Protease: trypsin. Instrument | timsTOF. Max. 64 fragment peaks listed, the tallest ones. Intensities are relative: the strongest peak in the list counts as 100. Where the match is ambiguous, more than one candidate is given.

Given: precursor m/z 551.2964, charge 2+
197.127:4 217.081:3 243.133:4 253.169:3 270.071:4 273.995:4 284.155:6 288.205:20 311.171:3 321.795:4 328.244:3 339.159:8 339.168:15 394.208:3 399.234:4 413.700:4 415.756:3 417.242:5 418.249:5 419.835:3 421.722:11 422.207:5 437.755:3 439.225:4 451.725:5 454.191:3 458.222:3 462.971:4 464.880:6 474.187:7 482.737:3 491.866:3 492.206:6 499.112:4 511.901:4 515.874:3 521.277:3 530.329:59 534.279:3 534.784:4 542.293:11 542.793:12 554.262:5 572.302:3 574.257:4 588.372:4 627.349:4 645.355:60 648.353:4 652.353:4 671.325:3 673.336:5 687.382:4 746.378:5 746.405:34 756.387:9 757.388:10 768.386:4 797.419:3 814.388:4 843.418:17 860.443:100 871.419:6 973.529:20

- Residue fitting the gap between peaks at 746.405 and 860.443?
  The peaks are 114.038 apart, matching asparagine (N) with residue mass 114.043.

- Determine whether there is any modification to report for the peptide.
  No modification to report.

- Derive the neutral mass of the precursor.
  1100.578 Da. Working: subtract the proton mass 1.00728 from the m/z, then multiply by 2.

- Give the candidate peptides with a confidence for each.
  QLNTDLELR (0.99)

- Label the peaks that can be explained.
  int TD: 217.081
int LE: 243.133
y2: 288.205
b3-NH3: 339.168
y3-H2O: 399.234
y3: 417.242
y7-H2O²⁺: 421.722
y7-NH3²⁺: 422.207
b4-H2O: 439.225
y4: 530.329
precursor-H2O²⁺: 542.293
precursor-NH3²⁺: 542.793
b5-H2O: 554.262
y5-H2O: 627.349
y5: 645.355
y6: 746.405
b7: 814.388
y7-NH3: 843.418
y7: 860.443
y8: 973.529

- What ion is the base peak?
  m/z 860.443 corresponds to y7, i.e. the last 7 residues (NTDLELR), charge 1+.

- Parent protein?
  Early endosome antigen 1 (EEA1, A0AAA9T7M1), residues 813 to 821.